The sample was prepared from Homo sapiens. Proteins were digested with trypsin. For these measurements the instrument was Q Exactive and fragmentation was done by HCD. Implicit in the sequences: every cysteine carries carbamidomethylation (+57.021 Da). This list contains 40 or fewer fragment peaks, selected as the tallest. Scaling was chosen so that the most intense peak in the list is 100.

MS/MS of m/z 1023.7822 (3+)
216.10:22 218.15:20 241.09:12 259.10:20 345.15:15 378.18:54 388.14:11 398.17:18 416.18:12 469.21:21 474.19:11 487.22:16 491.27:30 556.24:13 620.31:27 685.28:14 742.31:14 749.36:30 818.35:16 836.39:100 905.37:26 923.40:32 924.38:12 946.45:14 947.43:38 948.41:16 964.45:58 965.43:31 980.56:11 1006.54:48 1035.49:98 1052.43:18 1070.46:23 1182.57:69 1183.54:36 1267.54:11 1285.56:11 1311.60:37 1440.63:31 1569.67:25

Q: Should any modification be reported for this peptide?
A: None.

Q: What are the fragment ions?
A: 218.15 (y2+), 378.18 (y3+), 491.27 (y4+), 620.31 (y5+), 749.36 (y6+), 836.39 (y7+), 964.45 (y8+), 1035.49 (y9+), 1182.57 (y10+), 1311.60 (y11+), 1440.63 (y12+), 1569.67 (y13+), 416.18 (b4+), 487.22 (b5+), 1070.46 (b10+), 1285.56 (b12+), 946.45 (y8-H2O+), 947.43 (y8-NH3+), 948.41 (y16-NH3++), 398.17 (b4-H2O+), 469.21 (b5-H2O+), 556.24 (b6-H2O+), 685.28 (b7-H2O+), 742.31 (b8-H2O+), 905.37 (b9-H2O+), 1052.43 (b10-H2O+), 1267.54 (b12-H2O+), 216.10 (int. SQ), 241.09 (int. EE-H2O), 259.10 (int. EE), 345.15 (int. SQE)

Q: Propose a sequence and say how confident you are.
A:
  EGTQASEGYFSQSQEEEFAQSEELCAK, probability 99%

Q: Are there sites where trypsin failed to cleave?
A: The peptide contains none.

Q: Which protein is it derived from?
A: Drebrin (DBN1, Q16643), residues 589 to 615.